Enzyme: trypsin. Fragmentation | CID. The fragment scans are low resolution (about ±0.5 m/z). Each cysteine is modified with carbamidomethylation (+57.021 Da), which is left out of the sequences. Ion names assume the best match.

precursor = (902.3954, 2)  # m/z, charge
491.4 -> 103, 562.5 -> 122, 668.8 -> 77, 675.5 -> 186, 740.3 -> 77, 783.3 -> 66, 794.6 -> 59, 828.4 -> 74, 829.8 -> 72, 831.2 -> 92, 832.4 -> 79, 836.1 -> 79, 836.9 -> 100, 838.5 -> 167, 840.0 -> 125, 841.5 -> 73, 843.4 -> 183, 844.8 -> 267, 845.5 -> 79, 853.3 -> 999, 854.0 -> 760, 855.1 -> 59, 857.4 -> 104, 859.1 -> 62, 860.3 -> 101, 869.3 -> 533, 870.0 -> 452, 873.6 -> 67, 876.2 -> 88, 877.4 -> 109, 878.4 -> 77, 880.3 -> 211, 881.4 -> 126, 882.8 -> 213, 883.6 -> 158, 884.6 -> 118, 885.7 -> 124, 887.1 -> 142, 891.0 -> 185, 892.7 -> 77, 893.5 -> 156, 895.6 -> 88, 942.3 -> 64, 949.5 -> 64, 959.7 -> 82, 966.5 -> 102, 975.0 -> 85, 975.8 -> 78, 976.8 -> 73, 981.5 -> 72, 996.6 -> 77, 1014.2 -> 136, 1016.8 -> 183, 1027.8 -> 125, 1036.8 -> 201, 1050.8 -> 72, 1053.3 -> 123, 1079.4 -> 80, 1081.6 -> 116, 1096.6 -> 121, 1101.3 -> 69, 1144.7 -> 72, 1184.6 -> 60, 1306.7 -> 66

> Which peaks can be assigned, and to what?
y4 491.4
y5 562.5
y6 675.5
b8-H3PO4 740.3
y7 or b8 838.5
precursor-H3PO4++ 853.3
precursor-H2O++ 893.5
y8 895.6
y9 or b10 966.5
y10 1081.6
b12-H3PO4 1144.7

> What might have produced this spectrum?
AGLEQGS(ph)DAGYLAESQK
Certainty: 0.99

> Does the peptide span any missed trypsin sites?
It has none.